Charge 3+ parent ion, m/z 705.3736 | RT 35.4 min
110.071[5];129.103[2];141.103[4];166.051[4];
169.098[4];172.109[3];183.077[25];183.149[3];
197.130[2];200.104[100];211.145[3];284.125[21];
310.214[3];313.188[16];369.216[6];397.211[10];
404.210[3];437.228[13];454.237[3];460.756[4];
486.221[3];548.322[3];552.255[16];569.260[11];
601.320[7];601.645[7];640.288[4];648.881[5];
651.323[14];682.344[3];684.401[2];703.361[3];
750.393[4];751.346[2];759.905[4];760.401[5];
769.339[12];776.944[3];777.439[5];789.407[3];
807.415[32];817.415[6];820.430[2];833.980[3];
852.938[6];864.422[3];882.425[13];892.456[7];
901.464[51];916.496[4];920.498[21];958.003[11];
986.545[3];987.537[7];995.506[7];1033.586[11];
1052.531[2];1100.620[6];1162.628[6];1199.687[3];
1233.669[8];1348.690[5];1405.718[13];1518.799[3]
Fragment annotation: y3 +HH(ox)K = 437.23 | y4 +D = 552.26 | y5 +V = 651.32 | y6 +V = 750.39 | y7 +G = 807.42 | y7++ = 404.21 | y8 +L = 920.50 | y8++ = 460.76 | y9 +I = 1033.59 | y10 +E = 1162.63 | y11 +A = 1233.67 | y12 +D = 1348.69 | y13 +G = 1405.72 | y13++ = 703.36 | y14 +L = 1518.80 | y14++ = 759.91 | y15++ +D = 817.42 | y16++ +A = 852.94 | y17++ +P = 901.46 | y18++ +L = 958.00 | b2 +AQ = 200.10 | b3 +L = 313.19 | y1-H2O = 129.10 | y7-H2O = 789.41 | y17-H2O++ = 892.46 | b2-NH3 = 183.08 | b9-NH3 = 864.42 | a2 = 172.11 | int(PA-CO) = 141.10 | int(PA) = 169.10 | int(LP-CO) = 183.15 | int(LP) = 211.15 | int(PAD) = 284.13 | int(LPAD) = 397.21 | int(PADLGD) = 569.26 | Imm-H = 110.07 | y14++ isotope = 760.40
Peptide: AQLPADLGDAEILGVVDHH(ox)K
Assignment confidence: very low, 35%
Other contenders: AQLPADLGDAEILGVVDH(ox)HK (very low, 35%); none of these (very low, 30%)
Neutral mass: 2113.099 Da

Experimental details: The study's record names Nitratidesulfovibrio vulgaris str. Hildenborough and Methanococcus maripaludis S2. Sample conditions: material: whole cells; medium: CCMA medium, anaerobic, 37 °C; time: stationary phase. Digestion protease: trypsin. Spectra were recorded on Orbitrap Exploris 480 using HCD fragmentation.